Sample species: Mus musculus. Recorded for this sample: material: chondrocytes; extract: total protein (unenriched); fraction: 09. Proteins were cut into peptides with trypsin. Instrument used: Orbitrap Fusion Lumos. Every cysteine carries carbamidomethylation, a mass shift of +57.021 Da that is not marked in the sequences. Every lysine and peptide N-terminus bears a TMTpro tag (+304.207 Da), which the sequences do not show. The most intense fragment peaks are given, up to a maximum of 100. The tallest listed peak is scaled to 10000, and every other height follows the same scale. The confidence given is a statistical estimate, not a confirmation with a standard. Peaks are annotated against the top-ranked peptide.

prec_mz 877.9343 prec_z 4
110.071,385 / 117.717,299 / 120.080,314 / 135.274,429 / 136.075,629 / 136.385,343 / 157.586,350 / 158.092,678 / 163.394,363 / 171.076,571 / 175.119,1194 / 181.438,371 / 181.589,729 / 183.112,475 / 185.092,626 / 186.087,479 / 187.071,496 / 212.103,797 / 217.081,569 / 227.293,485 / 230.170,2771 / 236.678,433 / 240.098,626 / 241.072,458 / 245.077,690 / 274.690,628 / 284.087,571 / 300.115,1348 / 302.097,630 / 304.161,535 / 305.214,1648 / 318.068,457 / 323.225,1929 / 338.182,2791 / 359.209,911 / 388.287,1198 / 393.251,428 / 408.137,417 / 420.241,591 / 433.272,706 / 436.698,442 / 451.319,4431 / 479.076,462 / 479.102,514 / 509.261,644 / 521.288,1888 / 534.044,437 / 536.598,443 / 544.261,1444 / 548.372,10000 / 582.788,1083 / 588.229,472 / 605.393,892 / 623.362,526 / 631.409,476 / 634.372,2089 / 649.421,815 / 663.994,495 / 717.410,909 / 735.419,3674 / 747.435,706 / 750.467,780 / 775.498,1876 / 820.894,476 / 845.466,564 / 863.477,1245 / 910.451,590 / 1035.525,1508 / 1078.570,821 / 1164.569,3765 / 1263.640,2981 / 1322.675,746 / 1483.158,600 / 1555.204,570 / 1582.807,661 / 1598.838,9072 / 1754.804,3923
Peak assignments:
451.32 y1
548.37 y2
274.69 y2²⁺
649.42 y3
750.47 y4
521.29 b2
634.37 b3
735.42 b4
863.48 b5
1035.53 b7
1164.57 b8
1263.64 b9
631.41 y3-H2O
717.41 b4-H2O
845.47 b5-H2O
284.09 internal-GDE-H2O
302.10 internal-GDE
305.21 intact tag
Top candidate: TDLTQGDEVIDTTSEAGETSSTSETTPK
Match confidence: 90%
Mods: only the fixed ones
Calculated mass: 3507.7085 Da
Precursor error: -0.1 ppm
Intensity explained: 41%
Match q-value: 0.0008
Organism: Mus musculus